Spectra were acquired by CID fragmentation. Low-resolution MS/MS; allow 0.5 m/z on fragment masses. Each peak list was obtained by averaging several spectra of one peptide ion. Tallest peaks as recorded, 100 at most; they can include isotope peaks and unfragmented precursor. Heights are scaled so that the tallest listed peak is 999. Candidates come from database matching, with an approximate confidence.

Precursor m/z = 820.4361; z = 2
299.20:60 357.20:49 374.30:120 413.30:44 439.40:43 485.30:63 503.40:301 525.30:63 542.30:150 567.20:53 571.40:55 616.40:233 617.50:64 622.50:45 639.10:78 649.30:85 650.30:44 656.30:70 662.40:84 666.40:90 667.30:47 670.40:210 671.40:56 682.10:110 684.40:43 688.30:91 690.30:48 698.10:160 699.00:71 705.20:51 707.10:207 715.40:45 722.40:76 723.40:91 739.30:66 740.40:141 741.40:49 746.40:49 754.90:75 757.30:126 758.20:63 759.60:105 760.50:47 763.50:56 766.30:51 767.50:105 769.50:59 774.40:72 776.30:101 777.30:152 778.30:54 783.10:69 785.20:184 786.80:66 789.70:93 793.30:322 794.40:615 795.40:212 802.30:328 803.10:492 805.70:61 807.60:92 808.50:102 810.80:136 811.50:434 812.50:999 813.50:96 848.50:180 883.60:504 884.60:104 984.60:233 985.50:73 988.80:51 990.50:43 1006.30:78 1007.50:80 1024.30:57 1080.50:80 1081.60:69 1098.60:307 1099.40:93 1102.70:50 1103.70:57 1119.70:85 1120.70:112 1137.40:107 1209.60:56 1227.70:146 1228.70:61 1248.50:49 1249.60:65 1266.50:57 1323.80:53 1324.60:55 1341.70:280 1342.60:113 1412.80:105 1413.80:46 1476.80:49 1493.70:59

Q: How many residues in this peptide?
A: 15 amino acid residues.

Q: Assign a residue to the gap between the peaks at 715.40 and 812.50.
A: They sit 97.10 apart, and that matches proline (P) (residue mass 97.05).

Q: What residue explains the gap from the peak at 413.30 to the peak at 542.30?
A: A residue mass of 129.04, that of glutamate (E), matches the observed gap of 129.00.

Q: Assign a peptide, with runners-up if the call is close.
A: NLANENTAPVIENLK
Certainty: firm

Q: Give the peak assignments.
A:
- y7, 812.50
- y8, 883.60
- prec-H2O(2+), 811.50
- y10, 1098.60
- y4, 503.40
- y12, 1341.70
- y5, 616.40
- y9, 984.60
- y13(2+), 707.10
- b5, 542.30
- y11, 1227.70
- b7-NH3, 740.40
- b7, 757.30
- y3, 374.30
- y12 13C, 1342.60
- y13, 1412.80
- y8 13C, 884.60
- y7 13C, 813.50
- y10 13C, 1099.40
- b11-H2O, 1119.70
- y12-H2O(2+), 662.40
- b10-NH3, 1007.50
- y9 13C, 985.50
- b6, 656.30
- b7-H2O, 739.30
- b12-NH3, 1249.60
- y5 13C, 617.50
- y4-H2O, 485.30
- b7 13C, 758.20
- b5-NH3, 525.30
- y11 13C, 1228.70
- b3, 299.20
- b14, 1493.70
- y14(2+), 763.50
- y11-H2O, 1209.60
- y12-H2O, 1323.80
- y3-NH3, 357.20
- b7-NH3 13C, 741.40
- b14-NH3, 1476.80
- y13 13C, 1413.80
- y6, 715.40
- b4, 413.30

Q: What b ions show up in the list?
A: b3, b4, b5, b6, b7 and b14.

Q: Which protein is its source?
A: Transcription factor prr1 (prr1, O14283), residues 115 to 129.